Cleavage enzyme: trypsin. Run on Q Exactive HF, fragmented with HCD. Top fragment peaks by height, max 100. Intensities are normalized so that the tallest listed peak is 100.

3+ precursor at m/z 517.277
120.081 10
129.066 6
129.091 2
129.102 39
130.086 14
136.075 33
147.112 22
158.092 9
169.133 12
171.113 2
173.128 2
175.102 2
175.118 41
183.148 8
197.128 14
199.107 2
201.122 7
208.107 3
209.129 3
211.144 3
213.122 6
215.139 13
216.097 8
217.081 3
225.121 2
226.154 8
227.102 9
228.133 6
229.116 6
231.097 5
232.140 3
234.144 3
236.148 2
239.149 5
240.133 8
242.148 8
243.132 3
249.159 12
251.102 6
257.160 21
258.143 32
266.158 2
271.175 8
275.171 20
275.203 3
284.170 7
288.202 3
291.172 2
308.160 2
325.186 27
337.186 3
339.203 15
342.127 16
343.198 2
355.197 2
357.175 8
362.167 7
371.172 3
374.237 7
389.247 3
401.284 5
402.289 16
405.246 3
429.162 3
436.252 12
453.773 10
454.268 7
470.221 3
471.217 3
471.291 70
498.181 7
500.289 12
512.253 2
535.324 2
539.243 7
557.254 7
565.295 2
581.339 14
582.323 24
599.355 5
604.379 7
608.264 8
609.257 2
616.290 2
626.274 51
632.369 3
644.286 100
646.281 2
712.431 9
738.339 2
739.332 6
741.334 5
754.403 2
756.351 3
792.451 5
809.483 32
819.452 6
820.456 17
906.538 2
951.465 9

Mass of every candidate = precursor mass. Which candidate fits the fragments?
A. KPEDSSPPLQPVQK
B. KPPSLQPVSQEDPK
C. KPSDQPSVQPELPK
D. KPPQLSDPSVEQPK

Option A: KPEDSSPPLQPVQK. In terms of matched b and y ions, the counts are 19 for A, 3 for B, 2 for C and 2 for D.

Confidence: very strong
Ions assigned:
644.29	b6
471.29	y4
626.27	b6-H2O
129.10	y1-H2O
809.48	y7
258.14	y2-NH3
325.19	int. QPV
582.32	y5-NH3
147.11	y1
257.16	y2-H2O
275.17	y2
342.13	int. PED
339.20	int. PLQ
130.09	y1-NH3
197.13	int. PV
436.25	int. PPLQ
169.13	int. PV-CO
453.77	y8^2+
951.47	b9
712.43	y6
227.10	b4-NH3^2+
183.15	int. PL-CO
242.15	int. LQ
226.15	b2
557.25	b5
454.27	y4-NH3
539.24	b5-H2O
374.24	y3
362.17	b7-H2O^2+
228.13	int. VQ
741.33	b7
792.45	y7-NH3
599.36	y5
371.17	b7^2+
211.14	int. PL
470.22	b4
209.13	b2-NH3
429.16	int. PEDS
337.19	b3-H2O
405.25	y7^2+
535.32	int. PLQPV
906.54	y8
236.15	y4^2+
355.20	b3
616.29	a6